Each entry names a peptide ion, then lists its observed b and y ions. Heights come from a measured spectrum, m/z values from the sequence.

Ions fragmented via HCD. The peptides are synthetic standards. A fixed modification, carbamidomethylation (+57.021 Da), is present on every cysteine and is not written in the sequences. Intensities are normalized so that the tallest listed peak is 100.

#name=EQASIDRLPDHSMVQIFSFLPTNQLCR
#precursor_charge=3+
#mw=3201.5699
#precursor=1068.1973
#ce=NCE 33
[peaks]
m/z = 175.119, i = 12, ion = y1
m/z = 258.108, i = 9, ion = b2
m/z = 329.146, i = 4, ion = b3
m/z = 335.150, i = 4, ion = y2
m/z = 444.721, i = 5, ion = y7^2
m/z = 448.234, i = 4, ion = y3
m/z = 576.292, i = 4, ion = y4
m/z = 618.314, i = 6, ion = y10^2
m/z = 631.810, i = 18, ion = b11^2
m/z = 675.326, i = 56, ion = b12^2
m/z = 690.335, i = 9, ion = y5
m/z = 740.846, i = 28, ion = b13^2
m/z = 790.380, i = 35, ion = b14^2
m/z = 791.383, i = 12, ion = y6
m/z = 800.390, i = 7, ion = b7
m/z = 854.410, i = 52, ion = b15^2
m/z = 888.436, i = 100, ion = y7
m/z = 910.952, i = 9, ion = b16^2
m/z = 913.474, i = 16, ion = b8
m/z = 984.486, i = 8, ion = b17^2
m/z = 1001.520, i = 25, ion = y8
m/z = 1028.002, i = 5, ion = b18^2
m/z = 1101.536, i = 3, ion = b19^2
m/z = 1125.553, i = 31, ion = b10
m/z = 1148.588, i = 21, ion = y9
m/z = 1235.620, i = 37, ion = y10
m/z = 1262.612, i = 8, ion = b11
m/z = 1382.688, i = 46, ion = y11
m/z = 1495.773, i = 16, ion = y12
m/z = 1623.831, i = 8, ion = y13

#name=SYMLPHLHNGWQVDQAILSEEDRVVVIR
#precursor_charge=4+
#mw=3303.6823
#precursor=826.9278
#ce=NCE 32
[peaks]
m/z = 175.119, i = 19, ion = y1
m/z = 251.103, i = 98, ion = b2
m/z = 288.203, i = 2, ion = y2
m/z = 371.258, i = 18, ion = y6^2
m/z = 382.143, i = 61, ion = b3
m/z = 428.772, i = 7, ion = y7^2
m/z = 490.245, i = 2, ion = b8^2
m/z = 493.293, i = 4, ion = y8^2
m/z = 495.227, i = 6, ion = b4
m/z = 575.777, i = 6, ion = b10^2
m/z = 585.408, i = 3, ion = y5
m/z = 601.330, i = 13, ion = y10^2
m/z = 657.872, i = 26, ion = y11^2
m/z = 668.816, i = 4, ion = b11^2
m/z = 714.414, i = 27, ion = y12^2
m/z = 732.846, i = 16, ion = b12^2
m/z = 741.509, i = 5, ion = y6
m/z = 749.933, i = 34, ion = y13^2
m/z = 782.380, i = 6, ion = b13^2
m/z = 813.962, i = 52, ion = y14^2
m/z = 821.763, i = 13, ion = y21^3
m/z = 839.893, i = 4, ion = b14^2
m/z = 842.423, i = 10, ion = b7
m/z = 859.458, i = 11, ion = y22^3
m/z = 871.476, i = 82, ion = y15^2
m/z = 905.144, i = 14, ion = y23^3
m/z = 921.010, i = 64, ion = y16^2
m/z = 937.495, i = 100, ion = y24^3
m/z = 939.441, i = 6, ion = b16^2
m/z = 940.457, i = 3, ion = b24^3
m/z = 975.189, i = 10, ion = y25^3
m/z = 979.482, i = 5, ion = b8
m/z = 985.039, i = 32, ion = y17^2
m/z = 1018.870, i = 16, ion = y26^3
m/z = 1078.079, i = 8, ion = y18^2
m/z = 1093.525, i = 3, ion = b9
m/z = 1106.590, i = 23, ion = y19^2
m/z = 1150.546, i = 5, ion = b10
m/z = 1163.611, i = 21, ion = y20^2
m/z = 1232.141, i = 27, ion = y21^2
m/z = 1288.683, i = 13, ion = y22^2
m/z = 1336.625, i = 5, ion = b11
m/z = 1357.212, i = 3, ion = y23^2
m/z = 1464.684, i = 2, ion = b12

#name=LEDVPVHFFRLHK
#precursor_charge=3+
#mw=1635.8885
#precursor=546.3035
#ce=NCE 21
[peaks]
m/z = 147.113, i = 2, ion = y1
m/z = 243.134, i = 28, ion = b2
m/z = 358.161, i = 9, ion = b3
m/z = 395.708, i = 1, ion = b7^2
m/z = 457.229, i = 4, ion = b4
m/z = 492.780, i = 2, ion = y7^2
m/z = 590.841, i = 35, ion = y9^2
m/z = 640.375, i = 11, ion = y10^2
m/z = 677.369, i = 1, ion = b11^2
m/z = 697.888, i = 100, ion = y11^2
m/z = 700.425, i = 1, ion = y5
m/z = 745.899, i = 2, ion = b12^2
m/z = 762.410, i = 31, ion = y12^2
m/z = 847.494, i = 1, ion = y6

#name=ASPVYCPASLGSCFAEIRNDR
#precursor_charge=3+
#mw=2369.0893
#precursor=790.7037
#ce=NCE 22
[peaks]
m/z = 159.076, i = 8, ion = b2
m/z = 175.119, i = 3, ion = y1
m/z = 256.129, i = 6, ion = b3
m/z = 337.191, i = 1, ion = y5^2
m/z = 355.198, i = 21, ion = b4
m/z = 518.261, i = 18, ion = b5
m/z = 634.296, i = 1, ion = y10^2
m/z = 662.807, i = 7, ion = y11^2
m/z = 678.292, i = 18, ion = b6
m/z = 719.349, i = 4, ion = y12^2
m/z = 762.865, i = 5, ion = y13^2
m/z = 798.383, i = 4, ion = y14^2
m/z = 846.910, i = 100, ion = y15^2
m/z = 926.925, i = 73, ion = y16^2
m/z = 1008.457, i = 88, ion = y17^2
m/z = 1057.991, i = 11, ion = y18^2
m/z = 1098.496, i = 1, ion = b20^2
m/z = 1106.517, i = 19, ion = y19^2

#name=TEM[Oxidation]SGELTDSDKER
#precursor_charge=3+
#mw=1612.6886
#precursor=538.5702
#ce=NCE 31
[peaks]
m/z = 175.119, i = 7, ion = y1
m/z = 231.098, i = 43, ion = b2
m/z = 304.162, i = 4, ion = y2
m/z = 317.661, i = 10, ion = y5^2
m/z = 375.175, i = 4, ion = y6^2
m/z = 378.133, i = 7, ion = b3
m/z = 425.699, i = 14, ion = y7^2
m/z = 432.257, i = 9, ion = y3
m/z = 482.241, i = 18, ion = y8^2
m/z = 546.762, i = 3, ion = y9^2
m/z = 547.283, i = 8, ion = y4
m/z = 575.273, i = 33, ion = y10^2
m/z = 618.789, i = 73, ion = y11^2
m/z = 634.315, i = 17, ion = y5
m/z = 692.306, i = 100, ion = y12^2
m/z = 749.342, i = 19, ion = y6
m/z = 756.828, i = 8, ion = y13^2
m/z = 850.390, i = 30, ion = y7
m/z = 963.474, i = 13, ion = y8
m/z = 1149.538, i = 3, ion = y10

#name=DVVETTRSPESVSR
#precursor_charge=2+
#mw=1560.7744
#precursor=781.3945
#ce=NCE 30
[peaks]
m/z = 175.119, i = 23, ion = y1
m/z = 215.103, i = 13, ion = b2
m/z = 262.151, i = 3, ion = y2
m/z = 314.171, i = 7, ion = b3
m/z = 443.214, i = 3, ion = b4
m/z = 448.251, i = 21, ion = y4
m/z = 509.767, i = 2, ion = y9^2
m/z = 560.291, i = 23, ion = y10^2
m/z = 601.288, i = 2, ion = b11^2
m/z = 674.347, i = 21, ion = y6
m/z = 723.881, i = 100, ion = y13^2
m/z = 761.379, i = 18, ion = y7
m/z = 801.410, i = 10, ion = b7
m/z = 888.442, i = 3, ion = b8
m/z = 1114.537, i = 16, ion = b10
m/z = 1201.570, i = 3, ion = b11
m/z = 1300.638, i = 6, ion = b12
m/z = 1387.670, i = 11, ion = b13

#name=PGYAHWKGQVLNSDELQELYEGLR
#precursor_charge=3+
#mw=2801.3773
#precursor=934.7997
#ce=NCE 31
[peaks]
m/z = 155.081, i = 19, ion = b2
m/z = 175.119, i = 22, ion = y1
m/z = 288.203, i = 4, ion = y2
m/z = 318.145, i = 27, ion = b3
m/z = 345.224, i = 45, ion = y3
m/z = 389.182, i = 19, ion = b4
m/z = 420.711, i = 3, ion = b7^2
m/z = 474.267, i = 29, ion = y4
m/z = 513.251, i = 22, ion = b9^2
m/z = 526.241, i = 47, ion = b5
m/z = 562.785, i = 32, ion = b10^2
m/z = 619.327, i = 36, ion = b11^2
m/z = 637.330, i = 71, ion = y5
m/z = 676.349, i = 21, ion = b12^2
m/z = 712.320, i = 33, ion = b6
m/z = 719.865, i = 10, ion = b13^2
m/z = 726.354, i = 3, ion = y12^2
m/z = 750.414, i = 64, ion = y6
m/z = 777.378, i = 40, ion = b14^2
m/z = 840.415, i = 17, ion = b7
m/z = 841.900, i = 40, ion = b15^2
m/z = 879.457, i = 80, ion = y7
m/z = 889.452, i = 5, ion = y15^2
m/z = 897.437, i = 9, ion = b8
m/z = 898.442, i = 20, ion = b16^2
m/z = 953.481, i = 7, ion = y16^2
m/z = 962.471, i = 13, ion = b17^2
m/z = 1007.516, i = 100, ion = y8
m/z = 1025.495, i = 18, ion = b9
m/z = 1026.992, i = 10, ion = b18^2
m/z = 1046.039, i = 11, ion = y18^2
m/z = 1083.534, i = 7, ion = b19^2
m/z = 1120.600, i = 45, ion = y9
m/z = 1124.564, i = 17, ion = b10
m/z = 1139.079, i = 6, ion = y19^2
m/z = 1207.609, i = 8, ion = y20^2
m/z = 1237.648, i = 17, ion = b11
m/z = 1249.642, i = 29, ion = y10
m/z = 1351.691, i = 5, ion = b12
m/z = 1364.669, i = 23, ion = y11
m/z = 1451.701, i = 33, ion = y12
m/z = 1565.744, i = 33, ion = y13
m/z = 1678.828, i = 12, ion = y14

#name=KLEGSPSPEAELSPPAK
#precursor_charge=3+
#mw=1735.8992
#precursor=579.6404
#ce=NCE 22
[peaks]
m/z = 147.113, i = 2, ion = y1
m/z = 206.631, i = 1, ion = y4^2
m/z = 218.150, i = 1, ion = y2
m/z = 242.186, i = 2, ion = b2
m/z = 250.147, i = 1, ion = y5^2
m/z = 258.145, i = 1, ion = b5^2
m/z = 306.689, i = 2, ion = y6^2
m/z = 315.203, i = 3, ion = y3
m/z = 350.187, i = 4, ion = b7^2
m/z = 371.229, i = 4, ion = b3
m/z = 398.714, i = 4, ion = b8^2
m/z = 406.729, i = 10, ion = y8^2
m/z = 412.255, i = 54, ion = y4
m/z = 428.250, i = 1, ion = b4
m/z = 463.235, i = 16, ion = b9^2
m/z = 498.753, i = 23, ion = b10^2
m/z = 499.287, i = 50, ion = y5
m/z = 515.282, i = 15, ion = b5
m/z = 519.777, i = 100, ion = y10^2
m/z = 563.275, i = 29, ion = b11^2
m/z = 611.819, i = 4, ion = y12^2
m/z = 612.372, i = 34, ion = y6
m/z = 619.817, i = 17, ion = b12^2
m/z = 655.335, i = 1, ion = y13^2
m/z = 663.333, i = 19, ion = b13^2
m/z = 683.846, i = 1, ion = y14^2
m/z = 699.367, i = 56, ion = b7
m/z = 711.859, i = 1, ion = b14^2
m/z = 741.414, i = 23, ion = y7
m/z = 760.386, i = 1, ion = b15^2
m/z = 795.904, i = 1, ion = b16^2
m/z = 804.909, i = 1, ion = y16^2
m/z = 812.451, i = 21, ion = y8
m/z = 925.463, i = 14, ion = b9
m/z = 941.494, i = 5, ion = y9
m/z = 996.500, i = 6, ion = b10
m/z = 1038.547, i = 6, ion = y10
m/z = 1125.542, i = 11, ion = b11
m/z = 1238.626, i = 1, ion = b12
m/z = 1325.658, i = 1, ion = b13

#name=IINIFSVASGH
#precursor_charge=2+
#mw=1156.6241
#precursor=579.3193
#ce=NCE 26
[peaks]
m/z = 156.077, i = 5, ion = y1
m/z = 213.098, i = 5, ion = y2
m/z = 227.175, i = 49, ion = b2
m/z = 300.130, i = 12, ion = y3
m/z = 341.218, i = 75, ion = b3
m/z = 352.672, i = 1, ion = y7^2
m/z = 371.167, i = 18, ion = y4
m/z = 409.214, i = 1, ion = y8^2
m/z = 454.302, i = 23, ion = b4
m/z = 466.235, i = 6, ion = y9^2
m/z = 470.236, i = 11, ion = y5
m/z = 522.777, i = 6, ion = y10^2
m/z = 557.268, i = 42, ion = y6
m/z = 601.371, i = 5, ion = b5
m/z = 688.403, i = 1, ion = b6
m/z = 704.336, i = 99, ion = y7
m/z = 787.471, i = 1, ion = b7
m/z = 817.420, i = 25, ion = y8
m/z = 858.508, i = 1, ion = b8
m/z = 931.463, i = 100, ion = y9
m/z = 1044.547, i = 6, ion = y10

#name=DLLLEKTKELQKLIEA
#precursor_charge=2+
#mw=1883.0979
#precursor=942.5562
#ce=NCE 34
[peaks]
m/z = 219.098, i = 5, ion = y2
m/z = 229.118, i = 72, ion = b2
m/z = 332.182, i = 5, ion = y3
m/z = 342.202, i = 96, ion = b3
m/z = 445.266, i = 2, ion = y4
m/z = 455.286, i = 20, ion = b4
m/z = 472.277, i = 3, ion = y8^2
m/z = 535.808, i = 1, ion = b9^2
m/z = 573.361, i = 15, ion = y5
m/z = 584.329, i = 12, ion = b5
m/z = 650.895, i = 4, ion = y11^2
m/z = 656.380, i = 4, ion = b11^2
m/z = 701.419, i = 4, ion = y6
m/z = 712.424, i = 5, ion = b6
m/z = 715.417, i = 3, ion = y12^2
m/z = 720.427, i = 40, ion = b12^2
m/z = 771.959, i = 5, ion = y13^2
m/z = 776.969, i = 100, ion = b13^2
m/z = 813.472, i = 12, ion = b7
m/z = 814.503, i = 5, ion = y7
m/z = 828.501, i = 5, ion = y14^2
m/z = 833.511, i = 76, ion = b14^2
m/z = 885.043, i = 3, ion = y15^2
m/z = 898.032, i = 36, ion = b15^2
m/z = 941.567, i = 5, ion = b8
m/z = 1070.609, i = 7, ion = b9
m/z = 1071.641, i = 6, ion = y9
m/z = 1172.688, i = 6, ion = y10
m/z = 1183.693, i = 10, ion = b10
m/z = 1300.783, i = 4, ion = y11
m/z = 1311.752, i = 9, ion = b11
m/z = 1429.826, i = 2, ion = y12
m/z = 1439.847, i = 2, ion = b12

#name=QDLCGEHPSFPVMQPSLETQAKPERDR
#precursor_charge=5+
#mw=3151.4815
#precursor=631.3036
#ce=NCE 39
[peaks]
m/z = 175.119, i = 65, ion = y1
m/z = 244.093, i = 17, ion = b2
m/z = 290.146, i = 5, ion = y2
m/z = 336.675, i = 3, ion = y5^2
m/z = 357.177, i = 12, ion = b3
m/z = 400.722, i = 2, ion = y6^2
m/z = 436.241, i = 5, ion = y7^2
m/z = 446.247, i = 5, ion = y3
m/z = 477.251, i = 1, ion = y12^3
m/z = 500.270, i = 6, ion = y8^2
m/z = 509.602, i = 7, ion = y13^3
m/z = 512.711, i = 4, ion = b9^2
m/z = 517.208, i = 1, ion = b4
m/z = 550.794, i = 28, ion = y9^2
m/z = 586.245, i = 16, ion = b10^2
m/z = 615.315, i = 21, ion = y10^2
m/z = 634.772, i = 7, ion = b11^2
m/z = 671.857, i = 20, ion = y11^2
m/z = 672.342, i = 22, ion = y5
m/z = 684.306, i = 3, ion = b12^2
m/z = 715.373, i = 34, ion = y12^2
m/z = 763.900, i = 100, ion = y13^2
m/z = 800.437, i = 3, ion = y6
m/z = 827.929, i = 3, ion = y14^2
m/z = 840.331, i = 5, ion = b7
m/z = 871.474, i = 2, ion = y7
m/z = 893.449, i = 5, ion = y15^2
m/z = 1024.415, i = 2, ion = b9
m/z = 1171.484, i = 8, ion = b10
m/z = 1367.605, i = 2, ion = b12

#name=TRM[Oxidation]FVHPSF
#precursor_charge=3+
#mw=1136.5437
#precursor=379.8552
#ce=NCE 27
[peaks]
m/z = 166.086, i = 100, ion = y1
m/z = 203.099, i = 10, ion = b3^2
m/z = 253.118, i = 21, ion = y2
m/z = 258.156, i = 17, ion = b2
m/z = 350.171, i = 29, ion = y3
m/z = 394.697, i = 94, ion = b6^2
m/z = 405.191, i = 13, ion = b3
m/z = 443.224, i = 11, ion = b7^2
m/z = 486.740, i = 57, ion = b8^2
m/z = 552.260, i = 13, ion = b4
m/z = 651.328, i = 46, ion = b5
m/z = 788.387, i = 56, ion = b6